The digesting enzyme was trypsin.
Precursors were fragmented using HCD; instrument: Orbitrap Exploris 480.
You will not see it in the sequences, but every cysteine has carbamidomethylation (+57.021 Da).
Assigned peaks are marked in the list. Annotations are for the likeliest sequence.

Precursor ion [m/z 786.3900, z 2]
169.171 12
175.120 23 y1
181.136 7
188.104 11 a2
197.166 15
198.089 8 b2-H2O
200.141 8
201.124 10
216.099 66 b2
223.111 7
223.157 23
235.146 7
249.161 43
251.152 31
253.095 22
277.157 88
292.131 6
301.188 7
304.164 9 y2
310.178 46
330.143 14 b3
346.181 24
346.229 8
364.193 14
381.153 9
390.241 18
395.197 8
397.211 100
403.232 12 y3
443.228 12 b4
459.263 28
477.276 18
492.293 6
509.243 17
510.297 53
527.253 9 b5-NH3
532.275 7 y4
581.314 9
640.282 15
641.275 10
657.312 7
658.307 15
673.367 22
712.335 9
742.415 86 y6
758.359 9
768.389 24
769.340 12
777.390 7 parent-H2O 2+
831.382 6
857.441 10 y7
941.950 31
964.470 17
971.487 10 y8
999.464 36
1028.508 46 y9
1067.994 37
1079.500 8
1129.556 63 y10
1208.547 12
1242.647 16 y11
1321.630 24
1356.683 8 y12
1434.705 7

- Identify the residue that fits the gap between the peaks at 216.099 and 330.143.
  A difference of 114.044 is observed; it matches asparagine (N), residue mass 114.043.

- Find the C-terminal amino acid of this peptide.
  Arginine [R].

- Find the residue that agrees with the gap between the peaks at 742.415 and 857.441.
  The residue matching the gap of 115.026 is aspartate (D), residue mass 115.027.

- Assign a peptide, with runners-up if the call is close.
  NTNLTGNDPLEVER (confidence 99%)

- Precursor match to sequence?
  Referenced to the computed m/z of 786.3866, the error is +4.3 ppm.